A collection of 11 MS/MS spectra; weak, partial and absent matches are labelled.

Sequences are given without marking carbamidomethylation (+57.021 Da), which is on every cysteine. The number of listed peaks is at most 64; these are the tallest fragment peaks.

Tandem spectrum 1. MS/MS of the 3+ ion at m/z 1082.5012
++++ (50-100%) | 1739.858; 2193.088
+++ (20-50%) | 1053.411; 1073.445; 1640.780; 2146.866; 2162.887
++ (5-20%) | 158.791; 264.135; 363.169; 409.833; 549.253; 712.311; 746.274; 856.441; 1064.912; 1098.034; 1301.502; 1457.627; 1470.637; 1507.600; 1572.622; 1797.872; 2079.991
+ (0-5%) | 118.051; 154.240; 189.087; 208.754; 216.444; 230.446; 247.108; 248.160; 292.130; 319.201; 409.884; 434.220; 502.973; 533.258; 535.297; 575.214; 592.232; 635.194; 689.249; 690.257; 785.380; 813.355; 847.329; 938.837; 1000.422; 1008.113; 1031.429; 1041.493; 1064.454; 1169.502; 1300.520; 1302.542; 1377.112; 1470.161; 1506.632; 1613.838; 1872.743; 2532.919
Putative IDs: {"KYTELPHGAISEDQAVGPADIPCDSTGQTST": "60%"}
Annotated peaks:
1739.858,b_16
2193.088,b_21
1053.411,y_10
1640.780,b_15
2079.991,b_20
1506.632,y_15
785.380,b_14^2
189.087,y_2-H2O

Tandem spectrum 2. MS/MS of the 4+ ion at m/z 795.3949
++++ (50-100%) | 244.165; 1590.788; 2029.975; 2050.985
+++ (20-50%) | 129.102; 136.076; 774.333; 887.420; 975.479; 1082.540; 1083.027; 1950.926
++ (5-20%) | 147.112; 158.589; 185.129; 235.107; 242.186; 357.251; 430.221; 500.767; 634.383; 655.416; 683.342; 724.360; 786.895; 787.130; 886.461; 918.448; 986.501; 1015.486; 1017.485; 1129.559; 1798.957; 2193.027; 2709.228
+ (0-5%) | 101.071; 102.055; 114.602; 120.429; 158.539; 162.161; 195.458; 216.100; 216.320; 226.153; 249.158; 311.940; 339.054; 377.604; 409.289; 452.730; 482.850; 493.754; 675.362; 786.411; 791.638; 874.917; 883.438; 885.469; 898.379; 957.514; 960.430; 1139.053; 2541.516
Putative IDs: {"LKAADCDLQITNAQTKEEYTDDNALIPK": "99%"}
Mods: only the fixed ones
Chemical formula: C135H220N36O50S
Calculated mass: 3177.5500 Da
Error: +0.2 ppm
Matched intensity: 67%
Source protein: E3 ubiquitin-protein ligase RBBP6 (RBBP6, Q7Z6E9)
Annotated peaks:
244.165,y_2
2050.985,y_18
2029.975,b_18
129.102,y_1-H2O
975.479,y_17^2
774.333,b_7
136.076,imm. Y
887.420,b_8
1082.540,y_19^2
1015.486,b_9
1017.485,y_18-NH3^2
147.112,y_1
2193.027,b_19
986.501,y_9
2709.228,b_24
242.186,b_2
918.448,y_16^2
185.129,int AL
886.461,b_16^2
357.251,y_3
655.416,y_6
226.153,y_2-H2O
885.469,y_8
102.055,imm. E
1139.053,b_20-NH3^2
101.071,imm. Q
493.754,y_9^2

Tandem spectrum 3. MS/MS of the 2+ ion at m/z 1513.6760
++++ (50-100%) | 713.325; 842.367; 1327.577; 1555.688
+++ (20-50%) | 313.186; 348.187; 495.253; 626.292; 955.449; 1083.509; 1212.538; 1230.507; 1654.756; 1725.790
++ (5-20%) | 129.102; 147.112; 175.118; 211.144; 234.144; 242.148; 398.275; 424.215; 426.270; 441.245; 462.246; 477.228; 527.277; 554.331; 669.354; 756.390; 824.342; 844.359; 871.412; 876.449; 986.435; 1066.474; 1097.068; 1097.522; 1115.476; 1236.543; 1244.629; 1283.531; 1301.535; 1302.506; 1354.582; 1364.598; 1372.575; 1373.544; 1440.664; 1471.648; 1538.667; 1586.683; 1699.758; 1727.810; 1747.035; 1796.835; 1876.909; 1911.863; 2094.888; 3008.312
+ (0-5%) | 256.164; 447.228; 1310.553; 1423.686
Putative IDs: {"AALGLQDSDDEDAAVDIDEQIESMFNSK": "99%"}
Mods: none
Chemical formula: C125H196N32O53S
Calculated mass: 3025.3346 Da
Error: +0.9 ppm
Matched intensity: 83%
Source protein: Probable ATP-dependent RNA helicase DDX46 (DDX46, Q7L014)
Annotated peaks:
1555.688,y_13
1327.577,y_11
842.367,y_7
713.325,y_6
1654.756,y_14
495.253,y_4
955.449,y_8
1725.790,y_15
1212.538,y_10
348.187,y_3
626.292,y_5
1230.507,b_12
313.186,b_4
1083.509,y_9
398.275,a_5
426.270,b_5
669.354,b_7
1440.664,y_12
1796.835,y_16
234.144,y_2
1301.535,b_13
554.331,b_6
1471.648,b_15
1372.575,b_14
1283.531,b_13-H2O
1115.476,b_11
986.435,b_10
1699.758,b_17
871.412,b_9
1911.863,y_17
242.148,int LQ
147.112,y_1
1538.667,y_13-NH3
1354.582,b_14-H2O
1066.474,y_9-NH3
129.102,y_1-H2O
1586.683,b_16
756.390,b_8
1310.553,y_11-NH3
256.164,b_3

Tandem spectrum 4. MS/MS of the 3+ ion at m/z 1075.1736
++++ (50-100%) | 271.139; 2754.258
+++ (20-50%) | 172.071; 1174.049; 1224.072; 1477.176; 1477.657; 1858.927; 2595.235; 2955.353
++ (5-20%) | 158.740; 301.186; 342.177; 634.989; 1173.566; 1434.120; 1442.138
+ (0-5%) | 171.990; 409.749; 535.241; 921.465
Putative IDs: {"NGVAQCFTAQCQPLFCNQDETVVRVPGK": "90%"}
Mods: only the fixed ones
Chemical formula: C136H215N41O44S3
Calculated mass: 3222.5009 Da
Error: -0.6 ppm
Matched intensity: 63%
Source protein: Extracellular matrix organizing protein FRAS1 (FRAS1, Q86XX4)
Annotated peaks:
2754.258,y_23
271.139,b_3
1858.927,y_16
172.071,b_2
1477.176,y_25^2
1224.072,y_21^2
301.186,y_3
1173.566,y_20^2
342.177,b_4
921.465,y_16-NH3^2

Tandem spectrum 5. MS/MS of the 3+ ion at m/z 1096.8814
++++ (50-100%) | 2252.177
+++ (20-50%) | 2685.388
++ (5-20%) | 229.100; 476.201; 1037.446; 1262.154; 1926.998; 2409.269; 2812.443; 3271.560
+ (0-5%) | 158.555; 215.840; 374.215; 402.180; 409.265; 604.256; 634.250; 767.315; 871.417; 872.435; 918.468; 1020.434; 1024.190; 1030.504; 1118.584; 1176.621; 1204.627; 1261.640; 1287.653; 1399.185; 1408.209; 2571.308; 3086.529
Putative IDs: {"GVAQTPGSVEEDALLCGPVSKHKLPNQGEDR": "60%"}
Annotated peaks:
2685.388,b_26
476.201,y_4
1408.209,y_26-NH3^2
2571.308,b_25
1287.653,y_23-NH3^2

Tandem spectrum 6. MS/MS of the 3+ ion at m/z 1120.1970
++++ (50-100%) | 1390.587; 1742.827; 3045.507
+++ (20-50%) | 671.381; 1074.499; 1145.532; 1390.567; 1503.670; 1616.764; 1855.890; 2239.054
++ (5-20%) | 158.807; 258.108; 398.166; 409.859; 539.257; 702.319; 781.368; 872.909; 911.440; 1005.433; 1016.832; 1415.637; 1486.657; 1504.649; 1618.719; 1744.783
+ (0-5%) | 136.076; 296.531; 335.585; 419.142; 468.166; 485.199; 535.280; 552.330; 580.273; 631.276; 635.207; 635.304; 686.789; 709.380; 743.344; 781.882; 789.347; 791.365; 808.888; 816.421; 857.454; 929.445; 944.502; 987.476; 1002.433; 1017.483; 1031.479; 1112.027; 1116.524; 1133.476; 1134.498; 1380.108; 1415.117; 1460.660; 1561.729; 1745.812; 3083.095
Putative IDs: {"HSSVQYSSEQQEILPANDSLAYSDSAGSFLK": "90%"}
Mods: none
Chemical formula: C145H220N38O54
Calculated mass: 3357.5637 Da
Error: +1.6 ppm
Matched intensity: 53%
Source protein: LysM and putative peptidoglycan-binding domain-containing protein 3 (LYSMD3, Q7Z3D4)
Annotated peaks:
1742.827,y_17
1390.587,b_12
1616.764,b_14
1503.670,b_13
1074.499,y_10
1855.890,y_18
1145.532,y_11
911.440,y_9
702.319,b_6
398.166,int PAND
1486.657,b_13-NH3
1005.433,b_9
539.257,b_5
258.108,int EQ
1133.476,b_10
789.347,b_7
631.276,b_11^2
136.076,imm. Y
686.789,b_12-H2O^2
808.888,b_14^2
709.380,y_7
485.199,int PANDS
743.344,b_13-H2O^2

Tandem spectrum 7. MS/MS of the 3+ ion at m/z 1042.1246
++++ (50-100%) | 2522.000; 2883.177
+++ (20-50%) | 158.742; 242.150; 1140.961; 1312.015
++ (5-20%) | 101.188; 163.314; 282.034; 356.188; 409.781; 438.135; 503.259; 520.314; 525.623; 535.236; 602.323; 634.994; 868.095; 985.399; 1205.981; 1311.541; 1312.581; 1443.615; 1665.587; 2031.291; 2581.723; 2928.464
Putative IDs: {"IQNFVLEWDEGKGNGEFCQCYMGSQK": "60%"}
Annotated peaks:
2883.177,y_24
242.150,b_2
1140.961,y_19^2
1311.541,y_22^2
503.259,b_4
602.323,b_5
356.188,b_3

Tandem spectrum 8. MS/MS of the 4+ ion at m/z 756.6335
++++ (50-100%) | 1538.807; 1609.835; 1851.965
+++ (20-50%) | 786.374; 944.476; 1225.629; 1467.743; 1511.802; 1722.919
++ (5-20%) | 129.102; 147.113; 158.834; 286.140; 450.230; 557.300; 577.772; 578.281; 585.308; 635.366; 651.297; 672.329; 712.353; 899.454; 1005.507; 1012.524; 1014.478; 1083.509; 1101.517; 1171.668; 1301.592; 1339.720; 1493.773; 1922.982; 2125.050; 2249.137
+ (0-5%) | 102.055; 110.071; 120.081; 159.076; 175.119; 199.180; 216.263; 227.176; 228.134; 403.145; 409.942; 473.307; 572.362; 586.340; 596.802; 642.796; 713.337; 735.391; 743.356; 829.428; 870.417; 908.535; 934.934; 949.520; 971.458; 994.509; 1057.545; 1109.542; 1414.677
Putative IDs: {"RLEASDGGLDSAELAAELGMEHQAVVGAVK": "99%"}
Mods: none
Chemical formula: C127H211N37O46S
Calculated mass: 3022.5030 Da
Error: +0.6 ppm
Matched intensity: 70%
Source protein: Phenylalanine--tRNA ligase alpha subunit (FARSA, Q9Y285)
Annotated peaks:
1609.835,y_16
1538.807,y_15
1851.965,y_18
786.374,b_8
1722.919,y_17
1225.629,y_12
1467.743,y_14
899.454,b_9
2125.050,y_21
1083.509,b_11-H2O
147.113,y_1
1101.517,b_11
1922.982,y_19
129.102,y_1-H2O
1014.478,b_10
1301.592,b_13
577.772,b_12-H2O^2
651.297,b_13^2
286.140,int GLD
450.230,b_9^2
557.300,b_5
1005.507,y_20^2
672.329,b_6
1414.677,b_14
473.307,y_5
159.076,int AS
228.134,int GGL
110.071,imm. H
642.796,b_13-NH3^2
743.356,b_15^2
908.535,y_9
403.145,int EASD
102.055,imm. E

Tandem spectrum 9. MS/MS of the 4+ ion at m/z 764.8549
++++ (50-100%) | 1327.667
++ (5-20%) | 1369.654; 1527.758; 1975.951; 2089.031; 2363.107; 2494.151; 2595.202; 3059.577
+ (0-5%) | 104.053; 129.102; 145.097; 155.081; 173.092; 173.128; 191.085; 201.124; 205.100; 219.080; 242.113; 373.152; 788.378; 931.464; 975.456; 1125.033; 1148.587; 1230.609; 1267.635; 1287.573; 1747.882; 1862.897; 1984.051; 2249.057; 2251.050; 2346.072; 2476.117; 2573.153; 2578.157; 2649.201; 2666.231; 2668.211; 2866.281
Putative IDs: {"ATSMATMNCLNDCFHILQLQHASHQK": "90%"}
Mods: only the fixed ones
Chemical formula: C127H202N40O40S4
Calculated mass: 3055.3885 Da
Error: +0.7 ppm
Matched intensity: 32%
Source protein: Oxysterol-binding protein-related protein 11 (OSBPL11, Q9BXB4)
Annotated peaks:
2363.107,y_19
1975.951,y_16
2494.151,y_20
2595.202,y_21
2089.031,y_17
2649.201,y_22-NH3
242.113,b_3-H2O
2866.281,y_24-H2O
2666.231,y_22
2249.057,y_18
2578.157,y_21-NH3
145.097,a_2
173.092,b_2
788.378,y_19^3
2476.117,y_20-H2O
2346.072,y_19-NH3
1125.033,y_18^2
104.053,imm. M
129.102,y_1-H2O
931.464,y_15^2
373.152,b_4-H2O
155.081,b_2-H2O

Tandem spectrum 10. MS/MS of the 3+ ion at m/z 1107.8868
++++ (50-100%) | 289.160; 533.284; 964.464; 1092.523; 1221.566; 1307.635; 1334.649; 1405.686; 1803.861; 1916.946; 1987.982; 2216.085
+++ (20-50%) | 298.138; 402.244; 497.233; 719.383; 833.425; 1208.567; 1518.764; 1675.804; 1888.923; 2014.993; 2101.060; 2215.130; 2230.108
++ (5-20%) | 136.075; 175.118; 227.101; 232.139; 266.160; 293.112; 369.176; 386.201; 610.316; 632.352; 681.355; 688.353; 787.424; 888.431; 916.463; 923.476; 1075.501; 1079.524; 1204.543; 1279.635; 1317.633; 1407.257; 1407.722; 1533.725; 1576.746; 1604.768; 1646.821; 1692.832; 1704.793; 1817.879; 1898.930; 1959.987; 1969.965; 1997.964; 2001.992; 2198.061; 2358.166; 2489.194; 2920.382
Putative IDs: {"HKGFAFVEYEVPEAAQLALEQMNSVMLGGR": "99%"}
Mods: none
Chemical formula: C148H229N39O44S2
Calculated mass: 3320.6322 Da
Error: +1.9 ppm
Matched intensity: 84%
Source protein: Poly(U)-binding-splicing factor PUF60 (PUF60, Q9UHX1)
Annotated peaks:
1307.635,b_11
1221.566,y_11
1987.982,b_18
1334.649,y_12
1092.523,y_10
289.160,y_3
1803.861,b_16
1916.946,b_17
533.284,y_5
964.464,y_9
1405.686,y_13
833.425,y_8
1208.567,b_10
1675.804,b_15
2101.060,b_19
402.244,y_4
2014.993,y_19
2230.108,b_20
298.138,int PEA
497.233,int PEAAQ
719.383,y_7
1518.764,y_14
1604.768,b_14
2358.166,b_21
369.176,int PEAA
916.463,b_8
1646.821,y_15
632.352,y_6
610.316,int PEAAQL
1079.524,b_9
1533.725,b_13
227.101,int PE
1279.635,a_11
787.424,b_7
232.139,y_2
1997.964,y_19-NH3
1075.501,y_10-NH3
1969.965,b_18-H2O
175.118,y_1
1204.543,y_11-NH3
293.112,int EY
1898.930,b_17-H2O
688.353,b_6
1317.633,y_24^2
1959.987,a_18
2920.382,b_26
2489.194,b_22
136.075,imm. Y
266.160,b_2

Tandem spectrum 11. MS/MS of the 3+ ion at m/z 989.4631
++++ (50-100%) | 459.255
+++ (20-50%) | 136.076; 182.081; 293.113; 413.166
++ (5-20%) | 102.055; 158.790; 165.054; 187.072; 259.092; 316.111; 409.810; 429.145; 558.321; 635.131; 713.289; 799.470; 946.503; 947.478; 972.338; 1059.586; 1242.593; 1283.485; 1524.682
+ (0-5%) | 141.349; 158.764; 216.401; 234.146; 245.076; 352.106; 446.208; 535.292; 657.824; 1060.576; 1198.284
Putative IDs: {"TMEEYNNDNTAPAEDVIIM[+15.9949]IQVPQSK": "90%"}
Mods: oxidation on M19
Chemical formula: C125H200N32O47S2
Calculated mass: 2965.3685 Da
Error: -0.3 ppm
Matched intensity: 60%
Source protein: E3 ubiquitin-protein ligase RBBP6 (RBBP6, Q7Z6E9)
Annotated peaks:
459.255,y_4
293.113,int EY
136.076,imm. Y
413.166,int PAED
1059.586,y_9
946.503,y_8
316.111,int AED
1283.485,b_11
799.470,y_7
558.321,y_5
259.092,int EE
102.055,imm. E
234.146,y_2
245.076,int ED

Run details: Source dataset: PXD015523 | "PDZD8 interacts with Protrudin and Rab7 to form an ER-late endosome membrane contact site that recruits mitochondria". The sample analysed here came from Homo sapiens. Digest: trypsin. The peptides were measured on Q Exactive Plus. Fragment peaks have been charge-reduced to 1+ wherever their charge could be determined.